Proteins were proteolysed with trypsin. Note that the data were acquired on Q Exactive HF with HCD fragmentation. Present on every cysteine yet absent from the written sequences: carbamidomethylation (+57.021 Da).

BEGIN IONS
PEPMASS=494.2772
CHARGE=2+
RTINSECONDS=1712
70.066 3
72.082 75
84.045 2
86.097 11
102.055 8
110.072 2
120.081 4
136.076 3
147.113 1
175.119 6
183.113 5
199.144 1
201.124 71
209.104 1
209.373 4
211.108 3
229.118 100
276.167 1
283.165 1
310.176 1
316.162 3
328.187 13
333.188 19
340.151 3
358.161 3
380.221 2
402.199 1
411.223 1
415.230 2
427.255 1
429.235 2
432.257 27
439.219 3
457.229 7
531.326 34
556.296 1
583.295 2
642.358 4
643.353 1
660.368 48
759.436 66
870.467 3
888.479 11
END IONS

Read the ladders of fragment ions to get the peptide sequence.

The precursor has m/z 494.2772 and charge 2+, which gives a neutral mass of 986.540 Da.

The y series is read from the C-terminus and starts from water plus a proton (19.018):
y1 175.119: +156.101 = R
y2 276.167: +101.048 = T
y3 333.188: +57.021 = G
y4 432.257: +99.069 = V
y5 531.326: +99.069 = V
y6 660.368: +129.042 = E
y7 759.436: +99.068 = V
y8 888.479: +129.043 = E
From the last y ion to the intact peptide (MH+): 99.07 = V

Start at 1.007 (a proton) and follow the b series from the N-terminus:
b2 229.118: +228.111 = tentatively D + L/I, or E + V, or M + P, order unknown
b3 328.187: +99.069 = V
b4 457.229: +129.042 = E
b5 556.296: +99.067 = V

The peptide VEVEVVGTR is the match, with a theoretical mass of 986.540 Da.

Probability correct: 0.99
Interpreted peaks:
72.082 immonium V
84.045 immonium E-H2O
102.055 immonium E
175.119 y1
199.144 VV internal
201.124 a2
211.108 b2-H2O
229.118 b2
276.167 y2
310.176 b3-H2O
316.162 y3-NH3
328.187 b3
333.188 y3
340.151 EVE-H2O internal
358.161 EVE internal
380.221 y7²⁺
415.230 y4-NH3
427.255 VEVV internal
429.235 a4
432.257 y4
439.219 b4-H2O
457.229 b4
531.326 y5
556.296 b5
642.358 y6-H2O
660.368 y6
759.436 y7
870.467 y8-H2O
888.479 y8